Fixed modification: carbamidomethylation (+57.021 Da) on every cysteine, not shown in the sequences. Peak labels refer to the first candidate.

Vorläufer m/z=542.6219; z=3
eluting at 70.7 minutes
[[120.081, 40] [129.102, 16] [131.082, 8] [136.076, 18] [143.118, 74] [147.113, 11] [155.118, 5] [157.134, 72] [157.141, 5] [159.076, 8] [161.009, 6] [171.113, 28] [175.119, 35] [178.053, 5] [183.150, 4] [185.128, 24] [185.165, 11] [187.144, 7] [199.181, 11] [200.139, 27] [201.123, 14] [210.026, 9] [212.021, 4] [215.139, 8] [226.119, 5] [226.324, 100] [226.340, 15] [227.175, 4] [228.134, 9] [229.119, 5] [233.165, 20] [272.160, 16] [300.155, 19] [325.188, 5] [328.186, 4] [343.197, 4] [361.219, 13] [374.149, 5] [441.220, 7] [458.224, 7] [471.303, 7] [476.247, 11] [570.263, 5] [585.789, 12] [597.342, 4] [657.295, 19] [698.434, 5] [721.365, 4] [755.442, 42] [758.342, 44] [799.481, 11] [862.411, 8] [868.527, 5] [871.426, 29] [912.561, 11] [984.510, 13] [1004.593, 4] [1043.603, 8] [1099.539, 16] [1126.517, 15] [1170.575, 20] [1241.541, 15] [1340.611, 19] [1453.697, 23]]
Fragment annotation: 175.119 y1+ +R, 441.220 y3+ +HE, 570.263 y4+ +E, 657.295 y5+ +S, 758.342 y6+ +T, 871.426 y7+ +L, 984.510 y8+ +L, 1099.539 y9+ +D, 1170.575 y10+ +A, 585.789 y10++, 721.365 y13++ +SAI, 185.128 b2+ +AL, 272.160 b3+ +S, 343.197 b4+ +A, 325.188 b4-H2O+, 157.134 a2+, 300.155 int. IAD
ID: ALSAIADLLTSEHER (confident, 99%)
Mods: none | Formula: C69H116N20O25 | Monoisotopic mass: 1624.8420 Da | Precursor mass error: +1.1 ppm | Explained intensity: 33% | Bond coverage: 12 of 14 | Protein's organism: Rattus norvegicus

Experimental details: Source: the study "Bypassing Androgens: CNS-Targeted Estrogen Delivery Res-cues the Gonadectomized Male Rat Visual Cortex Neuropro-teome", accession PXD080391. Sample species: Rattus norvegicus. The sample: strain: Brown Norway; material: visual cortex. Digest: trypsin. The measurements were made on Orbitrap Exploris 480.